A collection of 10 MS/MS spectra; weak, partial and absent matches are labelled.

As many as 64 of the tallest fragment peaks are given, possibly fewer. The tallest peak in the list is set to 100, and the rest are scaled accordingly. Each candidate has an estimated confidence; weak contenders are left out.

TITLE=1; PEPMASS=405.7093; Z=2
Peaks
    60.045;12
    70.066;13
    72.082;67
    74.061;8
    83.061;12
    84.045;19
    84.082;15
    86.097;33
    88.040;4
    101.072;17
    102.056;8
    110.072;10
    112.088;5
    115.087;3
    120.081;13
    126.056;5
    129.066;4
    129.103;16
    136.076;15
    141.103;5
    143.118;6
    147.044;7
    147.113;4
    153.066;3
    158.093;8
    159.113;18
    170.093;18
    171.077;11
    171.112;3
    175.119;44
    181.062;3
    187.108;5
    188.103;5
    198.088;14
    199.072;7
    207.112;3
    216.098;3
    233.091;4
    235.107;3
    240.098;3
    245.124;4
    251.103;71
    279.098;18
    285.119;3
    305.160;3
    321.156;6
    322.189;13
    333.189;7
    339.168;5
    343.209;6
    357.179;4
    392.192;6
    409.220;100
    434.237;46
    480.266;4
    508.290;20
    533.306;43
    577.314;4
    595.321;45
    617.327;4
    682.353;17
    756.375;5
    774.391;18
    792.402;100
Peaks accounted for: {"175.119": "y1+ +R", "322.189": "y2+ +F", "409.220": "y3+ +S", "508.290": "y4+ +V", "595.321": "y5+ +S", "682.353": "y6+ +S", "216.098": "b2+ +QS", "158.093": "y1-NH3+", "305.160": "y2-NH3+", "392.192": "y3-NH3+", "577.314": "y5-H2O+", "198.088": "b2-H2O+", "199.072": "b2-NH3+", "285.119": "b3-H2O+", "101.072": "a1+", "188.103": "a2+", "60.045": "immonium S", "72.082": "immonium V", "84.045": "immonium Q-NH3", "112.088": "immonium R-NH3", "120.081": "immonium F"}
Match: QSSVSFR [near certain, 98%]
Modified residues: none
Matched intensity: 42%
Bond coverage: 6 of 6
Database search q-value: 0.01
Organism: Homo sapiens

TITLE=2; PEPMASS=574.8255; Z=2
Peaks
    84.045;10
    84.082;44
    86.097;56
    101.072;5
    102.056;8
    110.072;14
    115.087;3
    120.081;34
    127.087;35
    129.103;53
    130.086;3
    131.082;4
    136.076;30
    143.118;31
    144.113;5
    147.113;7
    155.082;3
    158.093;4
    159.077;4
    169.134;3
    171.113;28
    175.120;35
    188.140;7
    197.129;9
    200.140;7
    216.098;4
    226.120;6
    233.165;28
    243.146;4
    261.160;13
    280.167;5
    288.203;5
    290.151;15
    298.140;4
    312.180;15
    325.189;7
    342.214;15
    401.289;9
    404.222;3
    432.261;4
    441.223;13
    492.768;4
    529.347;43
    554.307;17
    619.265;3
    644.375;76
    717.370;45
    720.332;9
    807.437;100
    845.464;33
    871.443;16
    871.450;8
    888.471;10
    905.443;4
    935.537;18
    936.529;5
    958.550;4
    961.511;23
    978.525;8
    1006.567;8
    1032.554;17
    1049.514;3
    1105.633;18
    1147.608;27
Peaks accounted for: none
Match: unassigned

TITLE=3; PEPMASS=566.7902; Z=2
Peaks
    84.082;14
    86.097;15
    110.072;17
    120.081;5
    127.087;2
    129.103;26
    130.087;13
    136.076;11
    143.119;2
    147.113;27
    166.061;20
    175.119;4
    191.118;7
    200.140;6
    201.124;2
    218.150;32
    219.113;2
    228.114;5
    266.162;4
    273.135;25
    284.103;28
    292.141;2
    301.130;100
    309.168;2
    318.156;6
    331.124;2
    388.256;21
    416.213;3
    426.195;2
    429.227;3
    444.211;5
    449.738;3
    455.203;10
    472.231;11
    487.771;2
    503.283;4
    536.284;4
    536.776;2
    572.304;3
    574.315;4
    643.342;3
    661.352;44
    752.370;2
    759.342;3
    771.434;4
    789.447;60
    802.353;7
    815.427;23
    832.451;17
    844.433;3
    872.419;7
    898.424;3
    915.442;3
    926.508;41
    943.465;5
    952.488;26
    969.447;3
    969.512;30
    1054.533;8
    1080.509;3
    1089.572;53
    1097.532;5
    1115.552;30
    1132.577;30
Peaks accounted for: none
Match: unidentified

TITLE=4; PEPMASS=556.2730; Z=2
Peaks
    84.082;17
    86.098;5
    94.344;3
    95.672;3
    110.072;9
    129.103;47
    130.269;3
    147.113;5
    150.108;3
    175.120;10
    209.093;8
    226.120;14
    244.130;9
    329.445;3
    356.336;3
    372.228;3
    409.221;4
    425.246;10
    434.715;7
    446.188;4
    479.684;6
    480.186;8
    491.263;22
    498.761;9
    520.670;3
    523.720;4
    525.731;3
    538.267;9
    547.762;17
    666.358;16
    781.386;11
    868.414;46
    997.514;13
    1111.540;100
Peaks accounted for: {"175.120": "y1+ +R", "409.221": "y3+ +SF", "538.267": "y4+ +E", "666.358": "y5+ +K", "781.386": "y6+ +D", "868.414": "y7+ +S", "434.715": "y7++", "498.761": "y8++ +K", "244.130": "b2+ +DK", "446.188": "b4+ +SD", "226.120": "b2-H2O+", "547.762": "precursor-NH3++", "1111.540": "precursor+", "84.082": "immonium K-NH3"}
Match: DKSDKESFR [near certain, 99%]
Modified residues: none
Matched intensity: 63%
Bond coverage: 7 of 8
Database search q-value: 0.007
Organism: Enterobacter cloacae

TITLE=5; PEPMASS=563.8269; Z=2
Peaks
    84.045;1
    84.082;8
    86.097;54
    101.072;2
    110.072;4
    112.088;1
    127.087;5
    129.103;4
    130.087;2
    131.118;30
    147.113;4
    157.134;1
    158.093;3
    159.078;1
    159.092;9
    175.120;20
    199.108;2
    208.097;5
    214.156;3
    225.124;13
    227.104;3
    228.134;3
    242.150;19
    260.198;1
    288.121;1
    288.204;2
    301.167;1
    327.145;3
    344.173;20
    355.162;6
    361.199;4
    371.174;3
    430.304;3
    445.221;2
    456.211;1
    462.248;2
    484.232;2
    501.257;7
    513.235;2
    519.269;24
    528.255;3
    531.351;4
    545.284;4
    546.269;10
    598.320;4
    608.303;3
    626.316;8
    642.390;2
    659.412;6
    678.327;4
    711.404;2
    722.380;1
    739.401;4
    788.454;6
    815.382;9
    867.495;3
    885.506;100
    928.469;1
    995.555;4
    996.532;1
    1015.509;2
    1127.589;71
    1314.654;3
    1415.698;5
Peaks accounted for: {"147.113": "y1+ +K", "260.198": "y2+ +L", "430.304": "y4+ +GL", "531.351": "y5+ +T", "659.412": "y6+ +Q", "788.454": "y7+ +E", "885.506": "y8+ +P", "242.150": "b2+ +LQ", "129.103": "y1-H2O+", "130.087": "y1-NH3+", "642.390": "y6-NH3+", "867.495": "y8-H2O+", "995.555": "y9-H2O+", "996.532": "y9-NH3+", "225.124": "b2-NH3+", "214.156": "a2+", "159.078": "int TG", "199.108": "int PE-CO", "227.104": "int PE", "355.162": "int QPE", "456.211": "int PEQT", "513.235": "int PEQTG", "626.316": "int PEQTGL", "84.045": "immonium E-H2O", "84.082": "immonium K-NH3", "86.097": "immonium L/I", "101.072": "immonium Q"}
Match: LQPEQTGLLK [near certain, 99%]
Modified residues: none
Matched intensity: 49%
Bond coverage: 7 of 9
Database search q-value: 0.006

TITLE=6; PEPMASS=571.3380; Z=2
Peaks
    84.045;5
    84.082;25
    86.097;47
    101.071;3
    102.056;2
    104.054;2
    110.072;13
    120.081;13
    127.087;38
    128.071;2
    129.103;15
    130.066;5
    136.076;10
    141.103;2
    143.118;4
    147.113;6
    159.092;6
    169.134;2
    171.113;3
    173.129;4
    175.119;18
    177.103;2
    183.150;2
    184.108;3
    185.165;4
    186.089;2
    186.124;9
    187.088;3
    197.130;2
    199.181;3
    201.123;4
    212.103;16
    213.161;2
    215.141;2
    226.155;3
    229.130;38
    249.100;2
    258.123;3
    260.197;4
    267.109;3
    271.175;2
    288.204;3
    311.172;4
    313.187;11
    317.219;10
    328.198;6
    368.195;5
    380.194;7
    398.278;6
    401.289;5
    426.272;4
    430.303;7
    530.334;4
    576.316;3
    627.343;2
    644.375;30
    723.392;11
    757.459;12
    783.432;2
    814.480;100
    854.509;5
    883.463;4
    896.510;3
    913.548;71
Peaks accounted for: {"147.113": "y1+ +K", "317.219": "y3+ +IG", "530.334": "y5+ +GR", "644.375": "y6+ +N", "757.459": "y7+ +I", "854.509": "y8+ +P", "201.123": "b2+ +VT", "627.343": "y6-NH3+", "173.129": "a2+", "86.097": "immonium L/I"}
Match: VTSPINGRIGK [very likely, 85%]
Modified residues: none
Matched intensity: 19%
Bond coverage: 7 of 10
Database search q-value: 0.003

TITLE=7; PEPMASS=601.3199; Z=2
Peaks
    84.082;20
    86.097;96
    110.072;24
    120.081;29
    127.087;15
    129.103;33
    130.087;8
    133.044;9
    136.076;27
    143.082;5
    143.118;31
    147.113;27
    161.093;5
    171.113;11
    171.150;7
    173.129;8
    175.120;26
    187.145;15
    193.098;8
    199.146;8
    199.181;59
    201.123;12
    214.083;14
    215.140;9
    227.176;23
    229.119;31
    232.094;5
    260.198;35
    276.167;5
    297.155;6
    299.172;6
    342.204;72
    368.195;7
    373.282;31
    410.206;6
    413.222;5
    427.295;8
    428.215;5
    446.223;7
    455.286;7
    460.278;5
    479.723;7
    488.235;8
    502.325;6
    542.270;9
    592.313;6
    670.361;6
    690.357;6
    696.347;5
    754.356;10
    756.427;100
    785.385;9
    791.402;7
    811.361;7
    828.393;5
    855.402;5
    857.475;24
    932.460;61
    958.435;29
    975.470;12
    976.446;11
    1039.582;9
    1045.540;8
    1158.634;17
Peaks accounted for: none
Match: not identified

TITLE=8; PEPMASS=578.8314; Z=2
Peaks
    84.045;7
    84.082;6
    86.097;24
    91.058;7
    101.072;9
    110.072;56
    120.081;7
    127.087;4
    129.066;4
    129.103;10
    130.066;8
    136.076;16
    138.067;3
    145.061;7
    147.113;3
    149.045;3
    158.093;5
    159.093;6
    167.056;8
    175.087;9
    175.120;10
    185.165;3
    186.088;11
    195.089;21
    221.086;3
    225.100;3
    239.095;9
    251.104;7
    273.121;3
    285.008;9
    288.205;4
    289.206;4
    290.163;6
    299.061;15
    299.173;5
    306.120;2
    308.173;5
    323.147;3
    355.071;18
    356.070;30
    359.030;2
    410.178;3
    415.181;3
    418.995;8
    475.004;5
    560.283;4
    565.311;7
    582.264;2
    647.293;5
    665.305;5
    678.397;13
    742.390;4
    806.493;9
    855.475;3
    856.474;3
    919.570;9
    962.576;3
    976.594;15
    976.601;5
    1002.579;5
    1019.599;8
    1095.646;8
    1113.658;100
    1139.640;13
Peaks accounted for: none
Match: not identified

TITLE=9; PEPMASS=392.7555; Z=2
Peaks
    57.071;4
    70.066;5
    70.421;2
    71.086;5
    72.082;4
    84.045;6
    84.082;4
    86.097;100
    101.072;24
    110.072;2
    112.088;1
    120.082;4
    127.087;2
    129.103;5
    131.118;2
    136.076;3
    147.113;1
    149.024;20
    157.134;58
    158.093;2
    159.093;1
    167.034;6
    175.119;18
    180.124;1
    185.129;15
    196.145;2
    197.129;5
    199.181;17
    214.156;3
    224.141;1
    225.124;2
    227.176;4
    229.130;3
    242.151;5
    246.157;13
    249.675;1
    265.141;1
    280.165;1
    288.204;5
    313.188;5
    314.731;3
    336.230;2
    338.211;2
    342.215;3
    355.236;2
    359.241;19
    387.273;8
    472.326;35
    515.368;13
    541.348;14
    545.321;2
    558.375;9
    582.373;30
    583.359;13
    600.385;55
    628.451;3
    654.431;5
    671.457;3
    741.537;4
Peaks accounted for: {"175.119": "y1+ +R", "246.157": "y2+ +A", "359.241": "y3+ +L", "472.326": "y4+ +L", "600.385": "y5+ +Q", "185.129": "b2+ +AL", "313.188": "b3+ +Q", "158.093": "y1-NH3+", "229.130": "y2-NH3+", "342.215": "y3-NH3+", "583.359": "y5-NH3+", "157.134": "a2+", "199.181": "int LL-CO", "214.156": "int LQ-CO", "227.176": "int LL", "242.151": "int LQ", "355.236": "int LQL", "84.045": "immonium Q-NH3", "86.097": "immonium L/I", "101.072": "immonium Q", "112.088": "immonium R-NH3"}
Match: ALQLLAR [likely, 80%]

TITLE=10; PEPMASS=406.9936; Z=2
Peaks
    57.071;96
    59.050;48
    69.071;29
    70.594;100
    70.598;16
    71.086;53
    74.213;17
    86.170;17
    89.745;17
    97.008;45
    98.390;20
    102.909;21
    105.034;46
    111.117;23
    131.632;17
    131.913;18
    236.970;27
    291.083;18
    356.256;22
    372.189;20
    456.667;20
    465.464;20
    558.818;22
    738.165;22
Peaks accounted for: none
Match: unknown

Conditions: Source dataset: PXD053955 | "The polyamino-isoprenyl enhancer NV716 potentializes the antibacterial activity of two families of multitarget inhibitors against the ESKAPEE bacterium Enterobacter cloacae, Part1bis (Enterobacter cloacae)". The biological material was derived from Enterobacter cloacae. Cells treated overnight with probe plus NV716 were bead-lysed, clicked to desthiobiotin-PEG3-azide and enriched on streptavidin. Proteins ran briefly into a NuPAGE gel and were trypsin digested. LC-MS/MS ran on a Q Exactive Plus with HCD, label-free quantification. Cleaved with trypsin. Acquisition instrument: Q Exactive Plus. Processing: isotope clusters collapsed and converted to charge 1; other peaks left as measured.